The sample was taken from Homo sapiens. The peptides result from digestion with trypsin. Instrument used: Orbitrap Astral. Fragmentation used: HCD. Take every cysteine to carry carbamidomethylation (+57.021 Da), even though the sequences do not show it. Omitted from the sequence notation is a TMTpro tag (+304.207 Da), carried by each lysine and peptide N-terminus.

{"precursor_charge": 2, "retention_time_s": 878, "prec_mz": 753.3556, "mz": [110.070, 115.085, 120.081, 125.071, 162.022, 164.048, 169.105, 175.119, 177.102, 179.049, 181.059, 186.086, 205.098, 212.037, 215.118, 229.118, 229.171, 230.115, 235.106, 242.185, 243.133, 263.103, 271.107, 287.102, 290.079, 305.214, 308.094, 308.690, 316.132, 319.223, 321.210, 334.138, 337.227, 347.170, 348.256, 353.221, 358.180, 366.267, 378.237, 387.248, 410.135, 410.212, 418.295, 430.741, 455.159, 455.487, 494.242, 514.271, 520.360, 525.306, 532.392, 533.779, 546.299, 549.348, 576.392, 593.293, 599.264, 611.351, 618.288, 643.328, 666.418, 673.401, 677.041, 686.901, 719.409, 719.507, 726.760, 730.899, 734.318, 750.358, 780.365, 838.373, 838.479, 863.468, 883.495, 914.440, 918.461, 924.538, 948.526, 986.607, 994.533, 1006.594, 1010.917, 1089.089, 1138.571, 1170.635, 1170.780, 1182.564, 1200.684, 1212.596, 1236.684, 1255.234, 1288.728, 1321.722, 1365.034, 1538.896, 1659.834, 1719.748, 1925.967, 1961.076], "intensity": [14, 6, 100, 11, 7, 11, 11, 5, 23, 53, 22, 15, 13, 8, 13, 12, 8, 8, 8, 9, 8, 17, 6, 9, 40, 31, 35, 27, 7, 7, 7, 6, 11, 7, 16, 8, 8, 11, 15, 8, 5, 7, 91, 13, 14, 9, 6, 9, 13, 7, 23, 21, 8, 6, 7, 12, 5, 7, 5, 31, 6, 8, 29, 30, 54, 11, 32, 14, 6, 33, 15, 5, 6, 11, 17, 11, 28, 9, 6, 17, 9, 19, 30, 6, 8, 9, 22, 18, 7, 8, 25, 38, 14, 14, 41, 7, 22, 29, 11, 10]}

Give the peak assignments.
179.049 (y1) | 308.094 (y2) | 455.159 (y3) | 418.295 (b1) | 719.409 (b3) | 994.533 (b5) | 290.079 (y2-18) | 576.392 (a2) | 316.132 (int(GFE-18)) | 334.138 (int(GFE)) | 120.081 (Imm-F) | 305.214 (tag ion)

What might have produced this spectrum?
LWDFQGFEC (high)